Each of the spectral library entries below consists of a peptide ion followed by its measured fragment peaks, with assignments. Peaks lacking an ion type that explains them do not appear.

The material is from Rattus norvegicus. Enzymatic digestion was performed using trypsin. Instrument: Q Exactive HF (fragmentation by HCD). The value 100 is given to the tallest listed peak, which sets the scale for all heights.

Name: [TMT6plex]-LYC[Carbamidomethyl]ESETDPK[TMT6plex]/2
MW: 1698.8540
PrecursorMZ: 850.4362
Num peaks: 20
230.170 14 tag ion
315.260 4 a1
343.255 10 b1
376.276 3 y1
473.329 100 y2
506.318 6 b2
588.358 1 y3
666.349 3 b3
689.405 2 y4
795.392 5 b4
841.431 3 prec-H2O²⁺
882.422 2 b5
905.483 2 y6
1011.467 3 b6
1034.523 1 y7
1112.510 2 b7
1194.553 2 y8
1209.530 2 b8-H2O
1227.542 49 b8
1357.612 3 y9
Confidence in the match: 99%

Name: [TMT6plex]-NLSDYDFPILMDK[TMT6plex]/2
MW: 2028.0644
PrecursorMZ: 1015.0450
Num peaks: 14
120.081 12 imm(F)
230.171 64 tag ion
344.213 17 b1
376.276 100 y1
457.298 15 b2
491.305 10 y2
622.346 10 y3
659.357 28 b4
735.429 11 y4
937.447 43 b6
945.565 21 y6
1084.518 18 b7
1092.637 22 y7
1370.715 10 y9
Confidence in the match: 99%

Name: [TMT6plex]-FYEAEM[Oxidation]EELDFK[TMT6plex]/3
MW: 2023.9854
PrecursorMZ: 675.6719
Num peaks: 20
102.056 35 imm(E)
120.081 38 imm(F)
136.076 75 imm(Y)
230.170 66 tag ion
277.085 39 EM[Oxidation] internal
376.276 100 y1
377.237 9 b1
406.128 13 EM[Oxidation]E internal
523.346 93 y2
540.301 9 b2
638.373 93 y3
669.346 47 b3
740.384 53 b4
751.456 49 y4
841.432 9 a5
869.425 83 b5
880.506 11 y5
1009.537 10 y6
1016.465 16 b6
1274.554 10 b8
Confidence in the match: 99%